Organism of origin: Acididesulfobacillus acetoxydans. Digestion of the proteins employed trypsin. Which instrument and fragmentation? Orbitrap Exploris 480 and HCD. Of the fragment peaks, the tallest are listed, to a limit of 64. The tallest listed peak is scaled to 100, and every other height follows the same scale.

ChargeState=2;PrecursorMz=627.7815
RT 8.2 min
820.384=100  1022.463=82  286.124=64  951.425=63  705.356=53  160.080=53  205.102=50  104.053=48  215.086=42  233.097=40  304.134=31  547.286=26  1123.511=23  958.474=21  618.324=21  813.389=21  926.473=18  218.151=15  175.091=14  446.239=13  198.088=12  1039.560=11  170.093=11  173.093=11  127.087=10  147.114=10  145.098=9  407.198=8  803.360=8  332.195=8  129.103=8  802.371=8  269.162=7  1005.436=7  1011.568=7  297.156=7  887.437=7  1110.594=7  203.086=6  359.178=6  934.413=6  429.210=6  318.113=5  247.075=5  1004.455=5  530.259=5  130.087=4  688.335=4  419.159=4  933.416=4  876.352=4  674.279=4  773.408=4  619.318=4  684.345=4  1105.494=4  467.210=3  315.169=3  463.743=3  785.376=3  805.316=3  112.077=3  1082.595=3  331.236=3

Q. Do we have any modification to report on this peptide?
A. No, none.

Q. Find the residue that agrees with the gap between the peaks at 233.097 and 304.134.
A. The observed gap, 71.037, agrees with the residue mass of alanine (A), 71.037.

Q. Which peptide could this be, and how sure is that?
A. MTAMDSATNNAK (secure, 99%)

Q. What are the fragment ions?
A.
- 147.114: y1 +K
- 218.151: y2 +A
- 332.195: y3 +N
- 446.239: y4 +N
- 547.286: y5 +T
- 618.324: y6 +A
- 705.356: y7 +S
- 820.384: y8 +D
- 951.425: y9 +M
- 1022.463: y10 +A
- 1123.511: y11 +T
- 233.097: b2 +MT
- 304.134: b3 +A
- 129.103: y1-H2O
- 130.087: y1-NH3
- 315.169: y3-NH3
- 429.210: y4-NH3
- 530.259: y5-NH3
- 688.335: y7-NH3
- 802.371: y8-H2O
- 803.360: y8-NH3
- 933.416: y9-H2O
- 467.210: y9-H2O²⁺
- 1004.455: y10-H2O
- 1005.436: y10-NH3
- 1105.494: y11-H2O
- 215.086: b2-H2O
- 286.124: b3-H2O
- 205.102: a2
- 145.098: internal-TA-CO
- 173.093: internal-TA
- 175.091: internal-AM-CO
- 203.086: internal-AM
- 247.075: internal-MD
- 318.113: internal-AMD
- 419.159: internal-TAMD
- 104.053: imm(M)

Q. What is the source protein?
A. ATP synthase gamma chain (atpG, A0A8S0XUT9), residues 237 to 248.

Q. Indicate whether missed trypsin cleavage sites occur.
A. No.

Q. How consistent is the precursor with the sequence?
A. Error +8.3 ppm vs. calculated m/z 627.7763.

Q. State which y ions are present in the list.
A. y1, y2, y3, y4, y5, y6, y7, y8, y9, y10 and y11.